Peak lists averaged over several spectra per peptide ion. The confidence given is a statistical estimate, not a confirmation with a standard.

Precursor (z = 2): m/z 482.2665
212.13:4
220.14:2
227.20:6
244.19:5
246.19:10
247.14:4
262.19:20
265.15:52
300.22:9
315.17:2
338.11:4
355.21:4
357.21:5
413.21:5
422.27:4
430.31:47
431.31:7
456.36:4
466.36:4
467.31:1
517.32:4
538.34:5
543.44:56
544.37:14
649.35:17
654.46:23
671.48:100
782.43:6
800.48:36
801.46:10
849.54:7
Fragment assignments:
246.19: y2
265.15: a2
300.22: y3-NH3
413.21: y4-NH3
430.31: y4
431.31: y4 iso1
517.32: b4-NH3
543.44: y5
544.37: y5 iso1
654.46: y6-NH3
671.48: y6
782.43: y7-H2O
800.48: y7
801.46: y7 iso1
Ranked matches:
1. YEQLLAAR, probability 99%
PTMs: none | Chemical formula: C43H70N12O13 | Calculated mass: 962.5185 Da | Explained intensity: 79% | Bond coverage: 5 of 7 | Taxon: Escherichia coli | Order not shown by the fragments: L5-A6, A7-R8

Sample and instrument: Source species: Escherichia coli. MS/MS fragmentation: HCD. Low-resolution MS/MS; allow 0.5 m/z on fragment masses.